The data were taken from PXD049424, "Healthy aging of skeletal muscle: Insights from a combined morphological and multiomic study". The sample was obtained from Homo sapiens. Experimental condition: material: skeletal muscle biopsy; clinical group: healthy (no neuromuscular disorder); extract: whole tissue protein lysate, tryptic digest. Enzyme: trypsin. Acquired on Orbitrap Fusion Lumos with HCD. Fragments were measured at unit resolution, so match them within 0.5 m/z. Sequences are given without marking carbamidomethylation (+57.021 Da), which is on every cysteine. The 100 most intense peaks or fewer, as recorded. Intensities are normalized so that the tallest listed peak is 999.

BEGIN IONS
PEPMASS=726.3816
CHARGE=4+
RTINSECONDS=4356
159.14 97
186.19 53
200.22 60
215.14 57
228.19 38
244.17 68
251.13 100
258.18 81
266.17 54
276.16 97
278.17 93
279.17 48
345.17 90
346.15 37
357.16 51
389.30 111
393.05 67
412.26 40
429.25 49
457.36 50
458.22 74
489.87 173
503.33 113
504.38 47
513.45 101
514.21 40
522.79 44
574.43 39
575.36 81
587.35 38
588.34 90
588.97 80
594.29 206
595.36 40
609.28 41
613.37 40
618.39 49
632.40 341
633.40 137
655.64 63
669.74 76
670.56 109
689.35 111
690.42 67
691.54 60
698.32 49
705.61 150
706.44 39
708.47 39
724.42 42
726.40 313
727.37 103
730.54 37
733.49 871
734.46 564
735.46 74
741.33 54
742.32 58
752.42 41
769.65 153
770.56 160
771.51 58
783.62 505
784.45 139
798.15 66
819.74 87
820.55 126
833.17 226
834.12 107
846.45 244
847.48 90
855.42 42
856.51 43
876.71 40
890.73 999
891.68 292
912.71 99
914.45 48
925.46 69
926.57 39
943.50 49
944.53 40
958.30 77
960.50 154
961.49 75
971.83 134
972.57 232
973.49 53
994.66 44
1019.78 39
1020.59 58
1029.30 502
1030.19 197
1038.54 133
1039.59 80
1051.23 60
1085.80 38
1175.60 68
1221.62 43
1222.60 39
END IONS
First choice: GKAEAHFALIHYAGVVDYNITGWLEK
Confidence: secure, 99%
PTMs: none | Molecular formula: C136H200N34O37 | Cleavages seen: 19 of 25 | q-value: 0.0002 | Protein match: Myosin-2 (MYH2, Q9UKX2) | Location: 574-599 | Taxon: Homo sapiens | Neutral mass: 2901.497 Da
Fragment matches:
890.73  b17++
733.49  y6
783.62  b15++
1029.30  b19++
632.40  y5
846.45  y7
833.17  b16++
594.29  b6
489.87  b14+++
770.56  y20+++
960.50  y8
705.61  b13++
633.40  y5 M+1
971.83  b18++
1038.54  b10
389.30  y3
159.14  Imm-W
276.16  y2
847.48  y7 M+1
588.34  b11++
575.36  y4
258.18  y2-H2O
1039.59  b10 M+1
961.49  y8 M+1
925.46  b9
1175.60  b11
741.33  b7
186.19  b2
457.36  b5
595.36  b6 M+1
926.57  b9 M+1